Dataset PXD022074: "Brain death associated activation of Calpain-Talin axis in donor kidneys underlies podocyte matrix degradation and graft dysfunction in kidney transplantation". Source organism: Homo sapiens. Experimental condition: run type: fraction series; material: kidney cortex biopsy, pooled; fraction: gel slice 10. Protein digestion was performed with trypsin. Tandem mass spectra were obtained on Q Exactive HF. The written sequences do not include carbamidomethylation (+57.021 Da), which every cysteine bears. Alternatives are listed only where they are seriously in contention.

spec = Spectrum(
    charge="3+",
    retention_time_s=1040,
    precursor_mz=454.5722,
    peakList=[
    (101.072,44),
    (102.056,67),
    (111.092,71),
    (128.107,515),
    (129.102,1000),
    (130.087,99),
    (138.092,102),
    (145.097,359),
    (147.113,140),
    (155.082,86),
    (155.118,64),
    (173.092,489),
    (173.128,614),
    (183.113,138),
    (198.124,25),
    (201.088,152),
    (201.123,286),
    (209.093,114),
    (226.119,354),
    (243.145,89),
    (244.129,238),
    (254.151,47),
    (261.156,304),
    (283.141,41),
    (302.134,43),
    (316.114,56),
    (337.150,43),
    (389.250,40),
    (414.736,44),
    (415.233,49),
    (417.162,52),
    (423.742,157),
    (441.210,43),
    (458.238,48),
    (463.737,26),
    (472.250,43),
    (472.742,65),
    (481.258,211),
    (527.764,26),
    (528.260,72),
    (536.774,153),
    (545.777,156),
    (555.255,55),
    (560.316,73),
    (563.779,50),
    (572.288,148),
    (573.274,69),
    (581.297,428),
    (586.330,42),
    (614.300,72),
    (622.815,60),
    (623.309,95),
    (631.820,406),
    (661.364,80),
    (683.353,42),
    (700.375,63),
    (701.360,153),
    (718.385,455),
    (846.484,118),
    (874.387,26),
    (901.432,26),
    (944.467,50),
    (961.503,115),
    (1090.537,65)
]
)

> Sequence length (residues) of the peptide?
13 residues.

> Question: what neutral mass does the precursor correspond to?
Result 1360.695 Da; calc: (m/z − 1.00728) × 3.

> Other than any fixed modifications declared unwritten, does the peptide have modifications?
No modification to report.

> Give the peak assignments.
102.056: immonium E, 129.102: y1-H2O, 130.087: y1-NH3, 145.097: int. TA-CO, 147.113: y1, 155.082: int. TA-H2O, 173.092: int. TA, 173.128: a2, 183.113: b2-H2O, 201.088: int. AE, 201.123: b2, 243.145: y2-H2O, 244.129: y2-NH3, 254.151: b3-H2O, 261.156: y2, 302.134: int. TAE, 316.114: int. AED, 389.250: y3, 414.736: y8-H2O++, 415.233: y8-NH3++, 417.162: int. TAED, 423.742: y8++, 472.250: y9-H2O++, 472.742: y9-NH3++, 481.258: y9++, 536.774: y10-H2O++, 545.777: y10++, 560.316: y5, 572.288: y11-H2O++, 581.297: y11++, 622.815: y12-H2O++, 623.309: y12-NH3++, 631.820: y12++, 661.364: y6, 700.375: y7-H2O, 718.385: y7, 846.484: y8, 961.503: y9, 1090.537: y10

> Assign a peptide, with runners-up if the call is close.
1. VTAEDKGTGNKNK, 99%

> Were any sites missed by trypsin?
The sequence shows 2: after K6 and K11.

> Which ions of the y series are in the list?
y1, y2, y3, y5, y6, y7, y8, y9, y10, y11 and y12.

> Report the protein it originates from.
Endoplasmic reticulum chaperone BiP (HSPA5, P11021), residues 511 to 523.

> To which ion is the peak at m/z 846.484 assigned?
The peak at m/z 846.484 is y8: the last 8 residues (KGTGNKNK), charge 1+.